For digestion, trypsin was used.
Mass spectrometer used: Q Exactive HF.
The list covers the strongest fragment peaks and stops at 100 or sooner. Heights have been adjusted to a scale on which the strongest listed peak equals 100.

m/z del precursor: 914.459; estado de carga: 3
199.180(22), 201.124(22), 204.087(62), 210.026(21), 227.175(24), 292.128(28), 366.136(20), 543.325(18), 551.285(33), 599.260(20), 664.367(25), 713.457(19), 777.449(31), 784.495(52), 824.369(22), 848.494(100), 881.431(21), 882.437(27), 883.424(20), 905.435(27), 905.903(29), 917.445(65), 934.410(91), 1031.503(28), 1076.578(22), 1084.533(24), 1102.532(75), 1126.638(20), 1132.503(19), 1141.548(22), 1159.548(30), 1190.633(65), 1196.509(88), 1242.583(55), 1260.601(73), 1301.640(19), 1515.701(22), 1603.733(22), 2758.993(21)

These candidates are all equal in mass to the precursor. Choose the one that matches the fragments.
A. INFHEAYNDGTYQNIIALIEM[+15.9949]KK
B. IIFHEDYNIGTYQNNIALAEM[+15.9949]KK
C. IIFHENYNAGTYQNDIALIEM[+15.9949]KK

C, sequence IIFHENYNAGTYQNDIALIEM[+15.9949]KK. Matched b and y ion counts: 4 for A, 2 for B and 11 for C.

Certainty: 0.99
Explained peaks: a2+ = 199.180 | b2+ = 227.175 | internal YQ = 292.128 | y4+ = 551.285 | y5+ = 664.367 | y6-CH4SO+ = 713.457 | y6+ = 777.449 | y7-CH4SO+ = 784.495 | b14-H2O++ = 824.369 | y7+ = 848.494 | b7+ = 917.445 | b8+ = 1031.503 | b9-H2O+ = 1084.533 | b9+ = 1102.532 | y10-CH4SO+ = 1126.638 | b10-H2O+ = 1141.548 | b10+ = 1159.548 | y10+ = 1190.633 | b11-H2O+ = 1242.583 | b11+ = 1260.601